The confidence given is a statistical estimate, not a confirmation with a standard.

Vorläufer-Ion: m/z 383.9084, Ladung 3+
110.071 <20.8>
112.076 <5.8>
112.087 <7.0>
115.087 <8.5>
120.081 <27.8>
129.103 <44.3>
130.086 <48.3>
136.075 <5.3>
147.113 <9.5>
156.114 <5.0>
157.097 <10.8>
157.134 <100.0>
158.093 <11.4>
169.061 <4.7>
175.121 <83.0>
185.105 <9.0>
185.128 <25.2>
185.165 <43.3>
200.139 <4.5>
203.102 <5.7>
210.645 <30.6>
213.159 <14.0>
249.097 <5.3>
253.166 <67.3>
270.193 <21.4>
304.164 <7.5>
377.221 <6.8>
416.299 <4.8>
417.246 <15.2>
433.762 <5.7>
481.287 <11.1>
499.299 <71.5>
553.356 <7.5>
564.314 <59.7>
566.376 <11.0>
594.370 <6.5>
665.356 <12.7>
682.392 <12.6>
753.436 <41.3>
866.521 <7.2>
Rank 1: AIVLAEHLKR
Chance of being right: 0.99
Modified residues: none
Formula: C52H92N16O13
Calculated mass: 1148.7030 Da
Precursor error: +0.3 ppm
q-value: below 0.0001
From protein: Guanylate kinase (gmk, O34328)
Protein positions: 181-190
Measured neutral mass: 1148.703 Da
Order not shown by the fragments: A1-I2, L8-K9
Labelled peaks: 110.07 immonium H, 112.09 immonium R-NH3, 157.13 a2, 158.09 y1-NH3, 175.12 y1, 185.13 b2, 200.14 y3-NH3²⁺, 377.22 y6²⁺, 416.30 y3, 433.76 y7²⁺, 553.36 y4, 682.39 y5, 753.44 y6, 866.52 y7

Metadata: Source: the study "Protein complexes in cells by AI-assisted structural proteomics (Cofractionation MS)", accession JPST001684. Sample species: Bacillus subtilis subsp. subtilis str. 168. Conditions of this sample: strain: 168. Digestion enzyme: trypsin. Instrument = Q Exactive.